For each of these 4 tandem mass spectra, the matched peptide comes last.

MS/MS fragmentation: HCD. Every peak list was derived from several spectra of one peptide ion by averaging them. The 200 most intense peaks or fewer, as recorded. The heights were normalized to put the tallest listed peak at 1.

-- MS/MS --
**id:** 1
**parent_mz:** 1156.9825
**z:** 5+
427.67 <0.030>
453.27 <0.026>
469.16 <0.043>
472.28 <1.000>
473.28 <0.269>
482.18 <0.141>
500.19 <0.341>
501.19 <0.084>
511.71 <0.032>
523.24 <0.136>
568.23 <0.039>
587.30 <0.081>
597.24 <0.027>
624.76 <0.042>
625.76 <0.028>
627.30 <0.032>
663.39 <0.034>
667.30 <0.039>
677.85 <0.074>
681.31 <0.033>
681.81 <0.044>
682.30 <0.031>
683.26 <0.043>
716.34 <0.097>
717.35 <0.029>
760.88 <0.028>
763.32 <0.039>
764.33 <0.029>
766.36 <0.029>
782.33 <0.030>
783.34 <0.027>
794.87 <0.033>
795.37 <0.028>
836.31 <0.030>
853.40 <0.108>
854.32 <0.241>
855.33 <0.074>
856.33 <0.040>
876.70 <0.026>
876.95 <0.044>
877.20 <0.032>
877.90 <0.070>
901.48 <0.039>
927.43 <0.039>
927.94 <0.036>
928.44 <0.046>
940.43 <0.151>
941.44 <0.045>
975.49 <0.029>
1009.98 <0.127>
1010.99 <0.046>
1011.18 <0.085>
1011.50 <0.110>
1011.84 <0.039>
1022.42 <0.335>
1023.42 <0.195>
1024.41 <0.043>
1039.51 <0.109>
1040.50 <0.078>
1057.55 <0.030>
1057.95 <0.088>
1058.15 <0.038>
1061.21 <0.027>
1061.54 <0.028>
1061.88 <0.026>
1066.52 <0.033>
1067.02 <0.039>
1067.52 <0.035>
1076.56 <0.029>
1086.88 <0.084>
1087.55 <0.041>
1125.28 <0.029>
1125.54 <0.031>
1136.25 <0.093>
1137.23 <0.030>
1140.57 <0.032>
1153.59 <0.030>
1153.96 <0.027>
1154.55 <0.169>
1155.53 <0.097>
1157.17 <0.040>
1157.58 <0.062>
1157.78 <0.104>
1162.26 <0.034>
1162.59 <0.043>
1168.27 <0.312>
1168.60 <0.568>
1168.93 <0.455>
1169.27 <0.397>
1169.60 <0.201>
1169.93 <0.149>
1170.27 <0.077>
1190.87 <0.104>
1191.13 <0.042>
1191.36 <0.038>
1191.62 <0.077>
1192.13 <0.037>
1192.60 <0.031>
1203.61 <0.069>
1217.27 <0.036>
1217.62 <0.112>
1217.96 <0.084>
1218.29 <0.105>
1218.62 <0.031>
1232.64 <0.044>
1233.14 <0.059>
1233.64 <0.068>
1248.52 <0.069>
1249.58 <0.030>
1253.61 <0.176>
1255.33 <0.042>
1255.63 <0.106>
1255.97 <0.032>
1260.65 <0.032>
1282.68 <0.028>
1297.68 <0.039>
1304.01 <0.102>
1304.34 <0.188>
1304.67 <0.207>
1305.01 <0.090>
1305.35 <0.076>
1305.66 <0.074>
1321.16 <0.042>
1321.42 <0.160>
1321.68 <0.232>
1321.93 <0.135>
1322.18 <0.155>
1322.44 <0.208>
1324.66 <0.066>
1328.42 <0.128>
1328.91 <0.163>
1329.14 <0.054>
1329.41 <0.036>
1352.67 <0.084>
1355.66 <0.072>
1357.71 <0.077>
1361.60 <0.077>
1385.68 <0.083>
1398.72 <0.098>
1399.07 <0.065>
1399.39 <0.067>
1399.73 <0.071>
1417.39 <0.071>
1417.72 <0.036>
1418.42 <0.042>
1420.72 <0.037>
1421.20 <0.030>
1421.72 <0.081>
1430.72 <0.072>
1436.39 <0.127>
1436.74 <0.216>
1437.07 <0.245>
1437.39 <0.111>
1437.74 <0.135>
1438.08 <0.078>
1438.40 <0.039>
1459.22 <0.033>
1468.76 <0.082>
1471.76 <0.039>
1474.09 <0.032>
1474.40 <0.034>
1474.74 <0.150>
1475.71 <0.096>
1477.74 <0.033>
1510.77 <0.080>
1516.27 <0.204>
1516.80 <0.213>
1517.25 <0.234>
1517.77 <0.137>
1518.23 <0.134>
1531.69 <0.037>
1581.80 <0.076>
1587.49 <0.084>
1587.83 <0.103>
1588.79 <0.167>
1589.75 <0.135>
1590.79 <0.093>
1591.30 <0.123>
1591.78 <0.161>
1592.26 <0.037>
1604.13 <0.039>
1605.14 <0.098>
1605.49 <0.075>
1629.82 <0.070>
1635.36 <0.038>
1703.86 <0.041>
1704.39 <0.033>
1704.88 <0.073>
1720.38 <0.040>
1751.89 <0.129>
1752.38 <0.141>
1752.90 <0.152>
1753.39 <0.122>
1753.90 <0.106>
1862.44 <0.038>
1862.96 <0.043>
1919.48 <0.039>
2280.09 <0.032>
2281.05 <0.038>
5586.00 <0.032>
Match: THTC[Carbamidomethyl]PPC[Carbamidomethyl]PAPELLGGPSVFLFPPKPKDTLMISRTPEVTC[Carbamidomethyl]VVVDVSHEDPEVK (90%)
Calculated monoisotopic mass: 5779.8762 Da
Assigned peaks:
472.28 → y4
1168.60 → y31+++ iso1
1168.93 → y31+++ iso2
1169.27 → y31+++ iso3
500.19 → b4
1022.42 → b9
1168.27 → y31+++
473.28 → y4 iso1
1437.07 → y39+++ iso2
854.32 → b7
1436.74 → y39+++ iso1
1304.67 → y34+++ iso2
1023.42 → b9 iso1
1304.34 → y34+++ iso1
1253.61 → y11
1154.55 → y10
1591.78 → y28++ iso2
1752.90 → y31++ iso2
940.43 → y8
1474.74 → y40+++ iso2
1752.38 → y31++ iso1
482.18 → b4-H2O
523.24 → PPC[Carbamidomethyl]PA internal
1751.89 → y31++
1009.98 → b19++
1436.39 → y39+++
1591.30 → y28++ iso1
1753.39 → y31++ iso3
1217.62 → y32+++ iso1
1437.39 → y39+++ iso3
1039.51 → y9
853.40 → y7
1218.29 → y32+++ iso3
1304.01 → y34+++
716.34 → y6
1590.79 → y28++
1305.01 → y34+++ iso3
1352.67 → y12
1217.96 → y32+++ iso2
501.19 → b4 iso1
587.30 → y5
1421.72 → y25++ iso2
1040.50 → y9 iso1
1361.60 → b12
1191.62 → y21++
1581.80 → y28-H2O++
855.33 → b7 iso1
1417.39 → y38+++
877.90 → b17-H2O++
1248.52 → b11
928.44 → b18-H2O++ iso2
941.44 → y8 iso1
681.81 → b12++ iso1
469.16 → SHED internal
1024.41 → b9 iso2
624.76 → b11++
856.33 → b7 iso2
927.43 → b18-H2O++
1067.02 → b20++ iso1
1635.36 → b30-NH3++
1420.72 → y25++
1531.69 → b14
1192.13 → y21++ iso1
1592.26 → y28++ iso3
927.94 → b18-H2O++ iso1
1217.27 → y32+++
1417.72 → y38+++ iso1
1067.52 → b20++ iso2
663.39 → PPKPKD internal
1474.40 → y40+++ iso1
681.31 → b12++
1066.52 → b20++
794.87 → b15++
1474.09 → y40+++
511.71 → b9++
627.30 → y11++
682.30 → b12++ iso2
836.31 → b7-H2O
1421.20 → y25++ iso1
1153.59 → p-NH3^5
427.67 → b7++
717.35 → y6 iso1
766.36 → b14++
795.37 → b15++ iso1
597.24 → b5
453.27 → PELL internal

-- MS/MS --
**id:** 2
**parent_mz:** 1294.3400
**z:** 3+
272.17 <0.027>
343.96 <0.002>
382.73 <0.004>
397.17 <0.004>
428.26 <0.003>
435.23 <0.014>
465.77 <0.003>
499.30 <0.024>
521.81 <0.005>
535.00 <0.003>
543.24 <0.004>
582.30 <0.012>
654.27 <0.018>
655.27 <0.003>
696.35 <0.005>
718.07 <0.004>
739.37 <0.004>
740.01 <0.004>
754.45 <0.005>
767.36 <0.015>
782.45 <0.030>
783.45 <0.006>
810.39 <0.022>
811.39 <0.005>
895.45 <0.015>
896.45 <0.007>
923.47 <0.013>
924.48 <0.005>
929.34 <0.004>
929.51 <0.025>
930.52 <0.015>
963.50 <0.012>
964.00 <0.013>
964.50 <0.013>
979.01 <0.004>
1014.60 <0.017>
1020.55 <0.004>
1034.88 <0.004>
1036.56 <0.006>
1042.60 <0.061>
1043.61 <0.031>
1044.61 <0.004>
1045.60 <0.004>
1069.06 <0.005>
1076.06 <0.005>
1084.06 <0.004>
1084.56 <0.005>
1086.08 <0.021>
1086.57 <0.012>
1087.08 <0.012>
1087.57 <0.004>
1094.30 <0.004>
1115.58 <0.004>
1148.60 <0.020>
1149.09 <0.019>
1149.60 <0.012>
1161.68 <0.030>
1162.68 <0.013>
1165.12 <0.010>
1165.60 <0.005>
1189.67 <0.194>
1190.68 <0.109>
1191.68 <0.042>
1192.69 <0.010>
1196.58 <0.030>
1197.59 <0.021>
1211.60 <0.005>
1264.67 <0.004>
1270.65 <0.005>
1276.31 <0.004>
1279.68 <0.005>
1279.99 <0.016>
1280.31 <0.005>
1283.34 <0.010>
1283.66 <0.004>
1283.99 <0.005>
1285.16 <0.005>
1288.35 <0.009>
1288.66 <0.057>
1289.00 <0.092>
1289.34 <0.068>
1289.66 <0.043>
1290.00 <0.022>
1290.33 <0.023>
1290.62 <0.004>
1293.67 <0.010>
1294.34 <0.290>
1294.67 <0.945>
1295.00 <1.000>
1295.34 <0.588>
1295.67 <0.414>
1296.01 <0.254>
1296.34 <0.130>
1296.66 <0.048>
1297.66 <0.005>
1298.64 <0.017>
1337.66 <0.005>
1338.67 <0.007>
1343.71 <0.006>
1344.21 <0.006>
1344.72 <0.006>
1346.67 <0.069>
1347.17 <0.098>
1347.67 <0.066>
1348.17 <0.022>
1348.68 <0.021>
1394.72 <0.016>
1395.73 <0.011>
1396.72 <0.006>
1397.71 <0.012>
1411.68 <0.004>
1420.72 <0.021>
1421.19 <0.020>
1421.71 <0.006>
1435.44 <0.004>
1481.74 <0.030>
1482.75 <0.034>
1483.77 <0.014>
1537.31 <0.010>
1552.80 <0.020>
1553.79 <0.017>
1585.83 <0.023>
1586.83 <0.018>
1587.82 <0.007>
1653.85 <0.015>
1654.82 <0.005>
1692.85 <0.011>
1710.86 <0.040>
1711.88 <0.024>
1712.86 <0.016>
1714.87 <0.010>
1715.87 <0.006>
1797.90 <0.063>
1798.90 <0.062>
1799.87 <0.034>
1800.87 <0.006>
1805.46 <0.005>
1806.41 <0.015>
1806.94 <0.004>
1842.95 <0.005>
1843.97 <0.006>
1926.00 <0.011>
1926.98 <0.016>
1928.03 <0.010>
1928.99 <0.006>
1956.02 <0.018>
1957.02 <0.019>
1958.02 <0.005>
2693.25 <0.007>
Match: RTVAAPSVFIFPPSDEQLKSGTASVVC[Carbamidomethyl]LLNNFYPR (99%)
Calculated monoisotopic mass: 3879.9982 Da
Assigned peaks:
1295.00 → p+++ iso2
1294.67 → p+++ iso1
1295.34 → p+++ iso3
1294.34 → p+++
1189.67 → b11
1190.68 → b11 iso1
1347.17 → y24++ iso1
1289.00 → p-NH3+++ iso1
1346.67 → y24++
1289.34 → p-NH3+++ iso2
1347.67 → y24++ iso2
1797.90 → y16
1798.90 → y16 iso1
1042.60 → b10
1288.66 → p-NH3+++
1289.66 → p-NH3+++ iso3
1191.68 → b11 iso2
1710.86 → y15
1482.75 → y12 iso1
1043.61 → b10 iso1
1196.58 → y9
1481.74 → y12
1161.68 → a11
782.45 → b8
272.17 → y2
929.51 → b9
499.30 → b5
1711.88 → y15 iso1
1585.83 → b15
1348.17 → y24++ iso3
810.39 → y6
1086.08 → b20++
1197.59 → y9 iso1
1552.80 → y13
1148.60 → y20++
1957.02 → b18 iso1
1149.09 → y20++ iso1
1586.83 → b15 iso1
1956.02 → b18
654.27 → PPSDEQ internal
1553.79 → y13 iso1
1014.60 → a10
1394.72 → y11
1712.86 → y15 iso2
1926.98 → y17 iso1
1653.85 → y14
930.52 → b9 iso1
435.23 → y3
1483.77 → y12 iso2
1162.68 → a11 iso1
923.47 → y7
964.50 → y17++ iso2
964.00 → y17++ iso1
1149.60 → y20++ iso2
1087.08 → b20++ iso2
582.30 → y4
963.50 → y17++
1086.57 → b20++ iso1
1926.00 → y17
1395.73 → y11 iso1
1692.85 → y15-H2O
1192.69 → b11 iso3
1928.03 → a18
1165.12 → b22++
1714.87 → b16
1288.35 → p-H2O+++
1587.82 → b15 iso2
1843.97 → b17 iso1
1715.87 → b16 iso1
1036.56 → y8
783.45 → b8 iso1
1396.72 → y11 iso2
811.39 → y6 iso1
754.45 → a8
1084.56 → y19++ iso1
696.35 → y5
1805.46 → b33++
521.81 → b10++
1958.02 → b18 iso2
1337.66 → y24-H2O++
1842.95 → b17
1165.60 → b22++ iso1
1285.16 → b25-NH3++
924.48 → y7 iso1
1045.60 → b10 iso3
1087.57 → b20++ iso3
1411.68 → y25-NH3++
382.73 → b8-H2O++
397.17 → PPSD internal
1044.61 → b10 iso2
1084.06 → y19++
655.27 → PPSDEQ internal iso1
428.26 → b4

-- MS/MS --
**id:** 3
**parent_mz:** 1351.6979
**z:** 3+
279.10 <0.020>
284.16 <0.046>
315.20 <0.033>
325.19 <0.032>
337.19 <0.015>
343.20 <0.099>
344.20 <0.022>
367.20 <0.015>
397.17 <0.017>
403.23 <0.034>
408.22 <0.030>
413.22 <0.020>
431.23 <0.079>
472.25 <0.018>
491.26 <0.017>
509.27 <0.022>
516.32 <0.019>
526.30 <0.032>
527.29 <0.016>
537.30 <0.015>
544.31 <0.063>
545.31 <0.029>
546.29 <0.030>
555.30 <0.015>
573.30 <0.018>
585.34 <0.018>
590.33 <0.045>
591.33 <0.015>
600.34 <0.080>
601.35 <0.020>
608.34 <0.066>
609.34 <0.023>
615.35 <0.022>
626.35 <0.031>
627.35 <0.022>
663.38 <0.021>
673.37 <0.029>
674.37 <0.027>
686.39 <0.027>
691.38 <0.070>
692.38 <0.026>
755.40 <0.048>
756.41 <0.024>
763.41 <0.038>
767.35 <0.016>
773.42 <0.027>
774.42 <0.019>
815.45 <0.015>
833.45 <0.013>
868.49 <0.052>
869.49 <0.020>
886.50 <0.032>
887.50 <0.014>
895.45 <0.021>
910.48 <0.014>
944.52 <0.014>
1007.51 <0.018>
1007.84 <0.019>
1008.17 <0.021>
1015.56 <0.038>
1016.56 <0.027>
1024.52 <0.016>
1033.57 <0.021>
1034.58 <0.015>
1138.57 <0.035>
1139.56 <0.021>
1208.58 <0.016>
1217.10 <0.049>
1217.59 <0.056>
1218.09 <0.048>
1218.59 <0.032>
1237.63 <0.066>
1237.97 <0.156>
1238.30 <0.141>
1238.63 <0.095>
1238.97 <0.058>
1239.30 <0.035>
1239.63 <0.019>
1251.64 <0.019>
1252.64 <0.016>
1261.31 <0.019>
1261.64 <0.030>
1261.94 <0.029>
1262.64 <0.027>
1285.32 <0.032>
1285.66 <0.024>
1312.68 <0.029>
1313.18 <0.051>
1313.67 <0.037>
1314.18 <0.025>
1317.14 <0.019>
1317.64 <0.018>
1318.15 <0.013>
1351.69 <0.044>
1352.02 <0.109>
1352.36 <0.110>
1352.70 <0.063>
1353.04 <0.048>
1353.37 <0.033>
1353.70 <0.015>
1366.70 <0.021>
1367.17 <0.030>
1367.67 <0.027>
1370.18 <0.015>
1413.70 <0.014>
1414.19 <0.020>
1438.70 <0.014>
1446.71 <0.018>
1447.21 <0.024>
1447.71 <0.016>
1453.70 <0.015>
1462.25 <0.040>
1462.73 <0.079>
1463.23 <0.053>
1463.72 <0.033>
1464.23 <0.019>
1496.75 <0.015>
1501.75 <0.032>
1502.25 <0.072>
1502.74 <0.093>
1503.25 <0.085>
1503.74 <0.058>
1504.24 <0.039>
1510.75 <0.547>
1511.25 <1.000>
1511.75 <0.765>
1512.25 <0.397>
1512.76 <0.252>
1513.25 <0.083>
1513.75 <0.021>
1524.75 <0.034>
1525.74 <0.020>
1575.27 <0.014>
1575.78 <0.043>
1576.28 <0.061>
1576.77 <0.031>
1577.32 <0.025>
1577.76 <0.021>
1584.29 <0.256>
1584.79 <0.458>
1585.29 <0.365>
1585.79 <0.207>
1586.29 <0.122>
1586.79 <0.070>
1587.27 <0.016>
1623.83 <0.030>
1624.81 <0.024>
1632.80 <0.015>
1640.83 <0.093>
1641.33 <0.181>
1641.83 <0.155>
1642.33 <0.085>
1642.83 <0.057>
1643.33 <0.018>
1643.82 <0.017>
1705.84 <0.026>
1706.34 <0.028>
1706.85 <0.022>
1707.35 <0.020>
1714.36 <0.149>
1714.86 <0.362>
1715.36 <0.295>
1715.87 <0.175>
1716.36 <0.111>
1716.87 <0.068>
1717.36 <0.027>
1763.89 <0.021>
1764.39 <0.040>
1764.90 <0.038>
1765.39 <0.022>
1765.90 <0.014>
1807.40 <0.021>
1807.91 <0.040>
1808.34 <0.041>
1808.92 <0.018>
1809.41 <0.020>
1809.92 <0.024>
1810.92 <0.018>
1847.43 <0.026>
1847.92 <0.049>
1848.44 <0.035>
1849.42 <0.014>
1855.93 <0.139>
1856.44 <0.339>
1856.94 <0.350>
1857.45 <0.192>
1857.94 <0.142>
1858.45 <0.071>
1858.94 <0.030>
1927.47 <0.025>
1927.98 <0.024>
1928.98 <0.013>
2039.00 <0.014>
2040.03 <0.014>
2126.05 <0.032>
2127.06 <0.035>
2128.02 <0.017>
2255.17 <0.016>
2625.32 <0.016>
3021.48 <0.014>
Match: TVAAPSVFIFPPSDEQLKSGTASVVC[Carbamidomethyl]LLNNFYPREAK (99%)
Calculated monoisotopic mass: 4052.0717 Da
Assigned peaks:
1511.25 → y27++ iso1
1511.75 → y27++ iso2
1510.75 → y27++
1584.79 → y28++ iso1
1512.25 → y27++ iso3
1585.29 → y28++ iso2
1714.86 → y30++ iso1
1856.94 → y33++ iso2
1856.44 → y33++ iso1
1715.36 → y30++ iso2
1584.29 → y28++
1585.79 → y28++ iso3
1857.45 → y33++ iso3
1641.33 → y29++ iso1
1715.87 → y30++ iso3
1641.83 → y29++ iso2
1714.36 → y30++
1855.93 → y33++
1352.36 → p+++ iso2
1352.02 → p+++ iso1
343.20 → b4
1640.83 → y29++
1502.74 → y27-NH3++ iso1
1642.33 → y29++ iso3
1503.25 → y27-NH3++ iso2
600.34 → y5
431.23 → PSVF internal
1462.73 → y26++ iso1
1502.25 → y27-NH3++
691.38 → PSVFIF internal
608.34 → b7-H2O
1352.70 → p+++ iso3
544.31 → PSVFI internal
1576.28 → y28-NH3++ iso1
1503.74 → y27-NH3++ iso3
1463.23 → y26++ iso2
868.49 → b9-H2O
1313.18 → y23++ iso1
1847.92 → y33-NH3++ iso1
755.40 → b8-H2O
284.16 → PSV internal
1351.69 → p+++
1575.78 → y28-NH3++
1462.25 → y26++
1764.39 → y31++ iso1
1807.91 → y32++ iso1
763.41 → y6
1015.56 → b10-H2O
1764.90 → y31++ iso2
1313.67 → y23++ iso2
2127.06 → y19 iso1
1138.57 → y9
1848.44 → y33-NH3++ iso2
1524.75 → y12
315.20 → a4
1463.72 → y26++ iso3
325.19 → b4-H2O
1501.75 → y27-H2O++
886.50 → b9
2126.05 → y19
626.35 → b7
1576.77 → y28-NH3++ iso2
1623.83 → y13
408.22 → FIF internal
1261.64 → y34+++ iso1
545.31 → PSVFI internal iso1
1312.68 → y23++
773.42 → b8
1016.56 → b10-H2O iso1
1847.43 → y33-NH3++
692.38 → PSVFIF internal iso1
1314.18 → y23++ iso3
1624.81 → y13 iso1
756.41 → b8-H2O iso1
609.34 → b7-H2O iso1
1765.39 → y31++ iso3
627.35 → b7 iso1
344.20 → b4 iso1
509.27 → b6-H2O
1139.56 → y9 iso1
1763.89 → y31++
1807.40 → y32++
1033.57 → b10
869.49 → b9-H2O iso1
601.35 → y5 iso1
1414.19 → y25++ iso1
1525.74 → y12 iso1
774.42 → b8 iso1
1251.64 → y10
1261.31 → y34+++
472.25 → VVC[Carbamidomethyl]L internal
397.17 → PPSD internal
1252.64 → y10 iso1
1024.52 → y8
527.29 → b6
1034.58 → b10 iso1
1370.18 → y24++
1453.70 → y26-NH3++
887.50 → b9 iso1
1575.27 → y28-H2O++
2039.00 → y18
1413.70 → y25++
910.48 → y7
2040.03 → y18 iso1

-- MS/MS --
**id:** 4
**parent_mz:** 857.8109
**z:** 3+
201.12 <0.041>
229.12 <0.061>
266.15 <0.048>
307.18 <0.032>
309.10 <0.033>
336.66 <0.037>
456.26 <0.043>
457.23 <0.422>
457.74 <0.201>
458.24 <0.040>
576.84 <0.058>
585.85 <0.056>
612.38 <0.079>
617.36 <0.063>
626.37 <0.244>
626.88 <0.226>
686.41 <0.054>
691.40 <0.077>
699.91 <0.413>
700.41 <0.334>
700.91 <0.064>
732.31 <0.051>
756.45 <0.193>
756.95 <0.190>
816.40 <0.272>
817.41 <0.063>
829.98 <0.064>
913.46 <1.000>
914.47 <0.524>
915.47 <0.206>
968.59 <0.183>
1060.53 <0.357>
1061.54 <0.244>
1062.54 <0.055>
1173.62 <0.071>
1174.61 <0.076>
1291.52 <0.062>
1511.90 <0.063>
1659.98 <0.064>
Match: VEIKRTVAAPSVFIFPPSDEQLK (90%)
Calculated monoisotopic mass: 2570.4108 Da
Assigned peaks:
913.46 → y8
914.47 → y8 iso1
457.23 → y8++
699.91 → b13++
1060.53 → y9
700.41 → b13++ iso1
816.40 → y7
1061.54 → y9 iso1
915.47 → y8 iso2
457.74 → y8++ iso1
756.45 → b14++
756.95 → b14++ iso1
968.59 → b9
691.40 → b13-NH3++
1174.61 → y10 iso1
1173.62 → y10
700.91 → b13++ iso2
829.98 → b15++
1511.90 → b14
817.41 → y7 iso1
617.36 → b12-H2O++
229.12 → b2
576.84 → b11++
1062.54 → y9 iso2
201.12 → a2
458.24 → y8++ iso2